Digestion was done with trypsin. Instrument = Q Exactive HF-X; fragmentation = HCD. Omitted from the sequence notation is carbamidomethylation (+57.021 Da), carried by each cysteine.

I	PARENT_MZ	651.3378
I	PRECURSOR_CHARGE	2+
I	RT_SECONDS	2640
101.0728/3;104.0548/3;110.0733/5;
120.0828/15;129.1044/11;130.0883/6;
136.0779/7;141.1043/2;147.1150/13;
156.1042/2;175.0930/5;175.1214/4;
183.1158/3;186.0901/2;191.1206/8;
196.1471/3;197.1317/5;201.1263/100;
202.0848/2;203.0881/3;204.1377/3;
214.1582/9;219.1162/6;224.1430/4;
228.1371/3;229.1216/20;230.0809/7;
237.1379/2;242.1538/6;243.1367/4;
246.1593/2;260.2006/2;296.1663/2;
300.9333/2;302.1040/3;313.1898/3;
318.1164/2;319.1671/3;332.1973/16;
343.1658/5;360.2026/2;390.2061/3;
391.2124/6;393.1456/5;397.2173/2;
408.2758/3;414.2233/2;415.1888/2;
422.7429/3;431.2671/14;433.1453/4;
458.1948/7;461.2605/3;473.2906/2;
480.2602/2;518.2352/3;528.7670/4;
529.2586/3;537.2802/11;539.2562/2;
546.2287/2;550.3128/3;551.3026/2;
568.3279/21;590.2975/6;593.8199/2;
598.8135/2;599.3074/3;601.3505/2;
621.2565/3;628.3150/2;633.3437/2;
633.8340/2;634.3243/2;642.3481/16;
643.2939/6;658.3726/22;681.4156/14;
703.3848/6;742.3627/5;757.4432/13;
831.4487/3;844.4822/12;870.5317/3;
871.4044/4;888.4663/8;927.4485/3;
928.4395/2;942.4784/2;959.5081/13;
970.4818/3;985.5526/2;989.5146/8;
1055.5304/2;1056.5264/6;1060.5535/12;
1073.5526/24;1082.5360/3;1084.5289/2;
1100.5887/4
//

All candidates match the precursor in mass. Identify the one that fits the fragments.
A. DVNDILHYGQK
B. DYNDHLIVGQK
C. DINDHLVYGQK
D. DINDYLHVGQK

D fits best. Matched fragment ions of the b and y series: 4 for A, 7 for B, 13 for C and 18 for D.

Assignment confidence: 99%
Peaks accounted for:
a2 201.1263
y9 1073.5526
y5 568.3279
b2 229.1216
y3 332.1973
y4 431.2671
y6 681.4156
y1 147.1150
y8 959.5081
y7 844.4822
y1-H2O 129.1044
y9²⁺ 537.2802
int. ND 230.0809
b4 458.1948
immonium Y 136.0779
y9-NH3 1056.5264
y1-NH3 130.0883
b3 343.1658
immonium H 110.0733
int. NDY 393.1456
b7 871.4044
y9-NH3²⁺ 528.7670
b8 970.4818
immonium Q 101.0728
b5 621.2565
int. IN 228.1371
y7²⁺ 422.7429
y8²⁺ 480.2602
int. HV 237.1379
y10²⁺ 593.8199
y8-NH3 942.4784
int. ND-CO 202.0848
int. GQ 186.0901
y5-NH3 551.3026